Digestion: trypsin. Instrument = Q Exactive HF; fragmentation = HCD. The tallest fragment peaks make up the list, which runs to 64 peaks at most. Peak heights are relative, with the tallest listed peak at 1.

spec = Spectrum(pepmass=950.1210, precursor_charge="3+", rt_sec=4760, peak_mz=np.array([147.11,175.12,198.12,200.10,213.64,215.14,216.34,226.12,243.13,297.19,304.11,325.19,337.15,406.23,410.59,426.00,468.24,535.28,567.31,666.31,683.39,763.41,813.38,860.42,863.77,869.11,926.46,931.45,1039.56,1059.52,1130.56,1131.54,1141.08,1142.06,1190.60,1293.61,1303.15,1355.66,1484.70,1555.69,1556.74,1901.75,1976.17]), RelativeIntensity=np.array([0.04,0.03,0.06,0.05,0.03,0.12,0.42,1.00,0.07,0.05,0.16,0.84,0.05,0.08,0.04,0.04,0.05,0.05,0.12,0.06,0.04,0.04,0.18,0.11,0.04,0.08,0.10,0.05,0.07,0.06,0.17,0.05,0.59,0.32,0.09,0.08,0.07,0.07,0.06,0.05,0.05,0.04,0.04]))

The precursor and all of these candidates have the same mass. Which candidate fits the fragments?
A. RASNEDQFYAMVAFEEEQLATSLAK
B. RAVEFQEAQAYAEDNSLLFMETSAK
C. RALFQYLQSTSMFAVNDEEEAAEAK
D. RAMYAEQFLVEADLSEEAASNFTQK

Final answer: B, RAVEFQEAQAYAEDNSLLFMETSAK. How many b and y ions match? 2 for A, 14 for B, 1 for C and 2 for D.

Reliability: almost certain, 99%
Peaks accounted for:
  813.38 y7
  1130.56 b10
  860.42 b7
  926.46 y8
  1293.61 b11
  406.23 y4
  1039.56 y9
  1355.66 y12
  666.31 y6
  1484.70 y13
  1059.52 b9
  931.45 b8
  535.28 y5
  147.11 y1